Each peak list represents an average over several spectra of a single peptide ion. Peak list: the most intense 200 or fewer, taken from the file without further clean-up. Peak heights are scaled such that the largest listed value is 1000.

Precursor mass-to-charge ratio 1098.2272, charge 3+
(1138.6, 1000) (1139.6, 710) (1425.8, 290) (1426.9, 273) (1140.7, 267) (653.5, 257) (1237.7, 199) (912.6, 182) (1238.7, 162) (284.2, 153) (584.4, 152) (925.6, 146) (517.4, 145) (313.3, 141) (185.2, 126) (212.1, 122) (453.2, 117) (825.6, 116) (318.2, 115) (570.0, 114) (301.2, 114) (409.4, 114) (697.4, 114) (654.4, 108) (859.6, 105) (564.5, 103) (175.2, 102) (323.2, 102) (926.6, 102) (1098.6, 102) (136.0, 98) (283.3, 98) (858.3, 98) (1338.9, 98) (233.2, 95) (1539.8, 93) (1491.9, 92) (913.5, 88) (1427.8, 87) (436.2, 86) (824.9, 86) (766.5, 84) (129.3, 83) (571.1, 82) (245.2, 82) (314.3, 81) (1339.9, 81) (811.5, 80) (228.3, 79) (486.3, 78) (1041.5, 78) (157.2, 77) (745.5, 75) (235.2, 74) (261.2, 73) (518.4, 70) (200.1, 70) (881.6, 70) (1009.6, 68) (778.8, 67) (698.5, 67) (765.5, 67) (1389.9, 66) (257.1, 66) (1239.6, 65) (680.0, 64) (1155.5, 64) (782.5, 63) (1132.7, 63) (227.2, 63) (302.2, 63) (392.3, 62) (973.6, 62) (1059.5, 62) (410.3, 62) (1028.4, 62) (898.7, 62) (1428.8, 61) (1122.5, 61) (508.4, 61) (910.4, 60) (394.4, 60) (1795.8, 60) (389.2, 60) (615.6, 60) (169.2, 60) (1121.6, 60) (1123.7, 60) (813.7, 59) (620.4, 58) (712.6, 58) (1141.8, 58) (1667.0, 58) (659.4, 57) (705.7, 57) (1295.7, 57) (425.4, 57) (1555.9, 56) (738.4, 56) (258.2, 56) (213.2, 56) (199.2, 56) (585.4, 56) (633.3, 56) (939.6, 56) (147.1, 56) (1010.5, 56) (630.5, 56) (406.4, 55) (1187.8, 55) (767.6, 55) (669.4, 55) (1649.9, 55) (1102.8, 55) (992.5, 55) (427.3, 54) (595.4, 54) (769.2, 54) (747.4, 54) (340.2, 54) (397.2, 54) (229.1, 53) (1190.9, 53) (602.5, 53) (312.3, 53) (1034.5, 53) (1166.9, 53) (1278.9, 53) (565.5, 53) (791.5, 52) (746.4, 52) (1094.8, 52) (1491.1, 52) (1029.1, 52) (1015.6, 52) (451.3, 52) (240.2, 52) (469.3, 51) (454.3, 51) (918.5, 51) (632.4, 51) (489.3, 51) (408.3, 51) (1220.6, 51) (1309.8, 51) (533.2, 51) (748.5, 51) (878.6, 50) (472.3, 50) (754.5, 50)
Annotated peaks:
175.2	y1
312.3	y2
409.4	y3
653.5	y5
754.5	y6
825.6	y7
912.6	y8
1138.6	y10
570.0	y10^2
1237.7	y11
1338.9	y12
1425.8	y13
898.7	y17^2
185.2	b2
313.3	b3
595.4	b6
765.5	b8
1009.6	b10
1121.6	y10-NH3
925.6	b18-H2O^2
654.4	y5+i
913.5	y8+i
1010.5	b10+i
1139.6	y10+i
1238.7	y11+i
1339.9	y12+i
1426.9	y13+i
Candidate peptides:
  LAQPNAGLMILDPYGAQ[Deamidated]ISTVPESATPFPHR: 0.60
  LAQPN[Deamidated]AGLMILDPYGAQISTVPESATPFPHR: 0.30
  LAQ[Deamidated]PNAGLMILDPYGAQISTVPESATPFPHR: 0.10

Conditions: The sample derives from Zea mays. Fragmentation: HCD. Fragment masses are of low resolution, good to about 0.5 m/z.